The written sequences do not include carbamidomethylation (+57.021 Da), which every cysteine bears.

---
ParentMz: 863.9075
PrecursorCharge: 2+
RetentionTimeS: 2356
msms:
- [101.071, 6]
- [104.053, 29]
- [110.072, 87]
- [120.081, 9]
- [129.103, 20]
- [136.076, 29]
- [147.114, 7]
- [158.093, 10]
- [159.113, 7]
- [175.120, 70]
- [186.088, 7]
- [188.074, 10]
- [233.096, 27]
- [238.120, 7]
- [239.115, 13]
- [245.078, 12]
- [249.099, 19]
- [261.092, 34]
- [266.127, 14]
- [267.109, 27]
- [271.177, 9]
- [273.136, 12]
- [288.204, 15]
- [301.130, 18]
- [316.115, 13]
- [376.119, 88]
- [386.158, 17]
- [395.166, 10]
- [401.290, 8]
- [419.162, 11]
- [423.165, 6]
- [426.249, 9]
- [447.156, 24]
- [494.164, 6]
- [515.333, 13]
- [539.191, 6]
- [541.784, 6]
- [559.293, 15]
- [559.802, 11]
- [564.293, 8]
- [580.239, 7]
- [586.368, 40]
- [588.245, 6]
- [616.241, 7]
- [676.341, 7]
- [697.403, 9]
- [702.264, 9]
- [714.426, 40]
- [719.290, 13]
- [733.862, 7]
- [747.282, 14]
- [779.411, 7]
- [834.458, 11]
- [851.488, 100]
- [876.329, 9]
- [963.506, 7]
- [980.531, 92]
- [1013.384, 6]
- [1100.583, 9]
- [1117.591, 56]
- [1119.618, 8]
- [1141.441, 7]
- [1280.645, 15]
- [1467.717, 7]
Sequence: MEDAYHEHQANLLR (confidence 99%)
Chemical formula: C73H111N23O24S | Share of listed intensity explained: 84% | Bonds covered: 12 of 13 | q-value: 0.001 | Species: Homo sapiens | Neutral mass: 1725.800 Da
Labelled peaks: y7 (851.49), y8 (980.53), b3 (376.12), H immonium (110.07), y1 (175.12), y9 (1117.59), y6 (714.43), y5 (586.37), b2 (261.09), M immonium (104.05), Y immonium (136.08), a2 (233.10), HE internal (267.11), b4 (447.16), HE-H2O internal (249.10), YH internal (301.13), y10 (1280.65), y2 (288.20), y9(2+) (559.29), b6 (747.28), HQ internal (266.13), HE-CO internal (239.12), EDA internal (316.12), y4 (515.33), YH-CO internal (273.14), ED internal (245.08), y7-NH3 (834.46), a4 (419.16), y1-NH3 (158.09), EHQ internal (395.17), b7 (876.33), y7(2+) (426.25), y2-NH3 (271.18), y6-NH3 (697.40), y3 (401.29), y8-NH3 (963.51), b9 (1141.44), AN internal (186.09), y12(2+) (733.86), Q immonium (101.07), b8 (1013.38)

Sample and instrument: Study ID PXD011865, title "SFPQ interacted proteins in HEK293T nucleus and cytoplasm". In terms of species, the sample is from Homo sapiens. Experimental condition: strain: HEK293T; material: nuclear fraction; extract: anti-SFPQ immunoprecipitation. The protease used was trypsin. Fragmentation by HCD; spectra measured on LTQ Orbitrap Elite.